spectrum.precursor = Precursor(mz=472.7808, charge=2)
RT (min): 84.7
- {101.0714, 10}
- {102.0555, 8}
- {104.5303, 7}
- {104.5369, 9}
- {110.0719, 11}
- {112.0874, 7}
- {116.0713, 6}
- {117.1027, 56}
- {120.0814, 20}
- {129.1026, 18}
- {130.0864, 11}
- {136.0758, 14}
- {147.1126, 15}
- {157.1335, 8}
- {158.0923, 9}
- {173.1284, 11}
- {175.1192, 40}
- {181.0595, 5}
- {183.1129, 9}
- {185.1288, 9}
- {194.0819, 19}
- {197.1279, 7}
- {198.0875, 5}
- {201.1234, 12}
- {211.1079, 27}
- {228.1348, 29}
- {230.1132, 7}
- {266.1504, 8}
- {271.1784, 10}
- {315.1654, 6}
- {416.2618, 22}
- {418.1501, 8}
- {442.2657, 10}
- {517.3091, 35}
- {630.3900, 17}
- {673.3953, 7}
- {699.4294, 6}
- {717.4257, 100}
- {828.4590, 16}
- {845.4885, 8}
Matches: {"VQSLTGALR": 0.99}
Mods: none | Molecular formula: C40H73N13O13 | Theoretical neutral mass: 943.5451 Da | Intensity explained: 61% | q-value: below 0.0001 | Protein match: Glycine dehydrogenase (decarboxylating) (gcvP, Q7WP29) | Residues: 358-366 | Species: Bordetella bronchiseptica
Explained peaks:
175.1192	y1
416.2618	y4
517.3091	y5
630.3900	y6
717.4257	y7
845.4885	y8
228.1348	b2
315.1654	b3
158.0923	y1-NH3
271.1784	y2-NH3
828.4590	y8-NH3
211.1079	b2-NH3
157.1335	internal-AL-CO
173.1284	internal-SL-CO
183.1129	internal-SL-H2O
185.1288	internal-AL
201.1234	internal-SL
230.1132	internal-TGA
101.0714	immonium Q
112.0874	immonium R-NH3

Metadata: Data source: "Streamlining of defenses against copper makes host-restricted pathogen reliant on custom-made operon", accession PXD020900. Derived from Bordetella bronchiseptica. The study examines how Bordetella species cope with copper excess. Bacteria grown in Stainer-Scholte medium with or without 2 mM CuSO4 were analysed by shotgun proteomics of soluble and insoluble fractions to find copper-induced proteins. The digestion used trypsin. For these measurements the instrument was Q Exactive.